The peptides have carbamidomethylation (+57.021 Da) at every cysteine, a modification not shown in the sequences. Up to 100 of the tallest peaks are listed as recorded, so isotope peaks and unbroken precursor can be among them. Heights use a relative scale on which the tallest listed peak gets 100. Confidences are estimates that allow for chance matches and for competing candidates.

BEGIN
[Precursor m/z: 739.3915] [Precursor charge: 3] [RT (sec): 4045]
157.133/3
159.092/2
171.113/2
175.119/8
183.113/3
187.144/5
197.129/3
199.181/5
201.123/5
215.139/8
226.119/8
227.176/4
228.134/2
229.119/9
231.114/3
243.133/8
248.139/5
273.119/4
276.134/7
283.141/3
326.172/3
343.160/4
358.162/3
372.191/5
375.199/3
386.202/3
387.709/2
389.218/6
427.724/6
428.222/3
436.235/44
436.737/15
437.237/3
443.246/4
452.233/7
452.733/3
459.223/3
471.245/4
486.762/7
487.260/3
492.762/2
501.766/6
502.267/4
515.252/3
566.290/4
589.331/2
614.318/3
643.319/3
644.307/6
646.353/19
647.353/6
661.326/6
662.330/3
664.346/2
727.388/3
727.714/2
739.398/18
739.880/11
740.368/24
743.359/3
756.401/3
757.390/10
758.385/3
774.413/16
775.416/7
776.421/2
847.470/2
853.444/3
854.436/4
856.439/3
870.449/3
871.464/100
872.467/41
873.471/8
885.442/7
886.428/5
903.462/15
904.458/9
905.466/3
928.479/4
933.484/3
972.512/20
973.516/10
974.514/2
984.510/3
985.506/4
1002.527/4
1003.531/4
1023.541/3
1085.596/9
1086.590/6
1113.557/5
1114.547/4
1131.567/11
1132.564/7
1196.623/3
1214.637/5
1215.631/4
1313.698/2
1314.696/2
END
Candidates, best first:
1) QFLSGQLEVELTPQGTLAER - confident, 99%
Modified residues: none
Calculated mass: 2215.1485 Da
Precursor error: +1.9 ppm
Protein: Succinyl-CoA:3-ketoacid-coenzyme A transferase (PSYICH_LOCUS3813, A0A9P0G913)
Neutral mass: 2215.153 Da
Residues the ladder does not order: Q1-F2, S4-Q6, T16-L17, A18-E19
Peak annotations: 175.119 y1, 375.199 y3, 589.331 y5, 646.353 y6, 387.709 y7 2+, 871.464 y8, 436.235 y8 2+, 972.512 y9, 486.762 y9 2+, 1085.596 y10, 1214.637 y11, 1313.698 y12, 276.134 b2, 389.218 b3, 661.326 b6, 774.413 b7, 903.462 b8, 1002.527 b9, 1131.567 b10, 854.436 y8-NH3, 427.724 y8-NH3 2+, 1196.623 y11-H2O, 372.191 b3-NH3, 459.223 b4-NH3, 643.319 b6-H2O, 644.307 b6-NH3, 756.401 b7-H2O, 757.390 b7-NH3, 885.442 b8-H2O, 886.428 b8-NH3, 984.510 b9-H2O, 985.506 b9-NH3, 1113.557 b10-H2O, 248.139 a2, 183.113 int LS-H2O, 187.144 int LT-CO, 197.129 int LT-H2O, 201.123 int LS, 215.139 int LT, 226.119 int PQ, 229.119 int EV, 243.133 int LE, 273.119 int SGQ, 283.141 int PQG, 358.162 int EVE, 386.202 int LSGQ, 471.245 int LEVE, 428.222 y8-NH3 2+ isotope, 436.737 y8 2+ isotope, 437.237 y8 2+ 2nd isotope, 487.260 y9 2+ isotope, 647.353 y6 isotope, 662.330 b6 isotope, 775.416 b7 isotope, 776.421 b7 2nd isotope, 872.467 y8 isotope, 873.471 y8 2nd isotope, 904.458 b8 isotope, 905.466 b8 2nd isotope, 973.516 y9 isotope, 974.514 y9 2nd isotope, 1003.531 b9 isotope, 1132.564 b10 isotope, 1215.631 y11 isotope, 1314.696 y12 isotope

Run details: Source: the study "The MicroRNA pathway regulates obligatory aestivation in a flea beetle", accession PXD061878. Species of origin: Psylliodes chrysocephalus. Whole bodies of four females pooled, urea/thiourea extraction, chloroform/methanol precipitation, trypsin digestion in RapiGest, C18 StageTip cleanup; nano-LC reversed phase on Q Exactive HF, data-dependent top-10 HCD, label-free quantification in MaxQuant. The digesting enzyme was trypsin. Fragment ions were generated by HCD.